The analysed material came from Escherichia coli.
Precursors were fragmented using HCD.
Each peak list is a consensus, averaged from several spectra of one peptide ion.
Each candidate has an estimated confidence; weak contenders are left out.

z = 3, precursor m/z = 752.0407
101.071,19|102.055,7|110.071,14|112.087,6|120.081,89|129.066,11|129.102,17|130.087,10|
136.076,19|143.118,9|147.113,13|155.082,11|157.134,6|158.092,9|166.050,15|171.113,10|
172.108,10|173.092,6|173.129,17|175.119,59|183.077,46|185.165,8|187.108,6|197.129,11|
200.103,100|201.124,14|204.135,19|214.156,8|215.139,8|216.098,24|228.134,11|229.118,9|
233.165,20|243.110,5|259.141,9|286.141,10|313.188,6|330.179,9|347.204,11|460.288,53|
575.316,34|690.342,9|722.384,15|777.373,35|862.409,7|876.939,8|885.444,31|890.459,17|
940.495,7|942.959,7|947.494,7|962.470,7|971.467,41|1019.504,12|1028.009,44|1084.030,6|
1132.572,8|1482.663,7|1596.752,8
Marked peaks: 175.119 (y1+ +R); 347.204 (y3+ +AT); 460.288 (y4+ +I); 575.316 (y5+ +D); 690.342 (y6+ +D); 777.373 (y7+ +S); 890.459 (y8+ +L); 942.959 (y16++); 971.467 (y17++ +G); 1028.009 (y18++ +L); 200.103 (b2+ +AQ); 313.188 (b3+ +L); 862.409 (b8+); 158.092 (y1-NH3+); 259.141 (y2-NH3+); 330.179 (y3-NH3+); 962.470 (y17-H2O++); 1019.504 (y18-NH3++); 183.077 (b2-NH3+); 172.108 (a2+); 143.118 (internal LG-CO); 155.082 (internal AT-H2O); 171.113 (internal LG); 173.092 (internal AT); 173.129 (internal LS-CO); 201.124 (internal LS); 228.134 (internal VQ); 229.118 (internal DI); 243.110 (internal NQ); 101.071 (immonium Q); 112.087 (immonium R-NH3); 120.081 (immonium F)
Peptide: AQLGDVQQIFNQLSDDIATR with a sodium ion in place of a proton (+21.982 Da) (unlocalised) (99%)
Protein match: Uncharacterized protein YbiU (ybiU, P75791) | Protein positions: 27-46 | Protein's organism: Escherichia coli